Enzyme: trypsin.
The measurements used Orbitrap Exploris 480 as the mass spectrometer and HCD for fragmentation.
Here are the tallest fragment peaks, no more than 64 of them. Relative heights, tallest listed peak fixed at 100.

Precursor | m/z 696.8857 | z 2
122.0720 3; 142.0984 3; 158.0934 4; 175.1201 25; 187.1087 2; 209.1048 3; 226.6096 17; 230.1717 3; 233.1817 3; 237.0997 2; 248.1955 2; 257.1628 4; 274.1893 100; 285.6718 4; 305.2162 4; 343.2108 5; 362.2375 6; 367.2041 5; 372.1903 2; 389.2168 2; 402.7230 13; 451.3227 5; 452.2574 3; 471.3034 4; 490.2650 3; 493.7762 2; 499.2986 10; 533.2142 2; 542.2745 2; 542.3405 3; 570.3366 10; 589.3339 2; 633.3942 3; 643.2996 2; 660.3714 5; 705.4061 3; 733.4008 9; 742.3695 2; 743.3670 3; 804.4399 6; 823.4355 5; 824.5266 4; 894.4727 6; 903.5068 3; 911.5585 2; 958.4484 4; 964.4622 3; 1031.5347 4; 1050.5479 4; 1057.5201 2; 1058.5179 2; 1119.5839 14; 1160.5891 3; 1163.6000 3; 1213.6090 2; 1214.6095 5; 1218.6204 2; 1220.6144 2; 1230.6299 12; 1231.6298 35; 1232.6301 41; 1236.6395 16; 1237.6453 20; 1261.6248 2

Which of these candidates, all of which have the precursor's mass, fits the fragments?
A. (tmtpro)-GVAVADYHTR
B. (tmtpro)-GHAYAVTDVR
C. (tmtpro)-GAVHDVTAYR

Option B, (tmtpro)-GHAYAVTDVR. Matched b and y fragment ions: 4 for A, 18 for B and 4 for C.

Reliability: 99%
Peaks accounted for: y1 +R 175.1201, y2 +V 274.1893, y3 +D 389.2168, y4 +T 490.2650, y5 +V 589.3339, y6 +A 660.3714, y7 +Y 823.4355, y8 +A 894.4727, y9 +H 1031.5347, b1 +(tmtpro)-G 362.2375, b2 +H 499.2986, b3 +A 570.3366, b4 +Y 733.4008, b5 +A 804.4399, b5^2 402.7230, b6 +V 903.5068, b6^2 452.2574, b8 +TD 1119.5839, y1-NH3 158.0934, y2-NH3 257.1628, y3-NH3 372.1903, b7-H2O^2 493.7762, a2 471.3034, a3 542.3405, a4 705.4061, int. HA 209.1048, intact tag 305.2162